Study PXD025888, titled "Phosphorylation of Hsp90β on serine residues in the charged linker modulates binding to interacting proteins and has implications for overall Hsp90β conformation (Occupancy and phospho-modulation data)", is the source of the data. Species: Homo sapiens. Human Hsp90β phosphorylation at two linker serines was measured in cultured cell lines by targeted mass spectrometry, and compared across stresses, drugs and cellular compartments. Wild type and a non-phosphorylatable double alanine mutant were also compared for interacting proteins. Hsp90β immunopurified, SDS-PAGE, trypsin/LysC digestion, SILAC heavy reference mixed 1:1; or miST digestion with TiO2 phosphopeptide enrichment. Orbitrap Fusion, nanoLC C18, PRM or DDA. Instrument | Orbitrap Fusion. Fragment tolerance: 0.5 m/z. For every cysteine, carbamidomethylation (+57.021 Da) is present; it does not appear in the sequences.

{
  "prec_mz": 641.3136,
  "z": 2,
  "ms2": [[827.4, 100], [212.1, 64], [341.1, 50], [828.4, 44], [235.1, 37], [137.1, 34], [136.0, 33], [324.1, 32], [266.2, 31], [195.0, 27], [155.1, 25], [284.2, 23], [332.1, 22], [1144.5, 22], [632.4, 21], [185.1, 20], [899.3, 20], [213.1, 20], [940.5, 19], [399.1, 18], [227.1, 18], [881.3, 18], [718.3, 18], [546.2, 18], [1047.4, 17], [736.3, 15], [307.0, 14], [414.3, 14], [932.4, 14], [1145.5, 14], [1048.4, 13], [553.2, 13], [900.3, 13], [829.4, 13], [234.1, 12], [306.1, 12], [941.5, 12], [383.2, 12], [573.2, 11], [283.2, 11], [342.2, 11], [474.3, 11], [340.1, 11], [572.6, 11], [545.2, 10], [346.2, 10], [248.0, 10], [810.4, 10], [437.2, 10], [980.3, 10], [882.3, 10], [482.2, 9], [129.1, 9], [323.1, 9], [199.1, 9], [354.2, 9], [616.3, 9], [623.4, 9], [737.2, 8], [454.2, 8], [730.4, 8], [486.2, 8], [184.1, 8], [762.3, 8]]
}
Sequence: HPDADSLYVEK(+8)
Estimated probability: 99%
Calculated monoisotopic mass: 1280.6128 Da
Bonds covered: 7 of 10
Protein match: Tyrosine--tRNA ligase, cytoplasmic (YARS1, P54577)
Protein positions: 381-391
Species: Homo sapiens
Measured neutral mass: 1280.613 Da
Order not shown by the fragments: A4-L7
Peak identities: {"136.0": "imm Y", "137.1": "y1-18", "155.1": "y1", "235.1": "b2", "266.2": "y2-18", "284.2": "y2", "332.1": "b3-18", "383.2": "y3", "546.2": "y4", "632.4": "p-18^2", "718.3": "b7-18", "736.3": "b7", "737.2": "b7 13C", "881.3": "b8-18", "882.3": "b8-18 13C", "899.3": "b8", "900.3": "b8 13C", "932.4": "y8", "980.3": "b9-18", "1047.4": "y9", "1048.4": "y9 13C", "1144.5": "y10", "1145.5": "y10 13C"}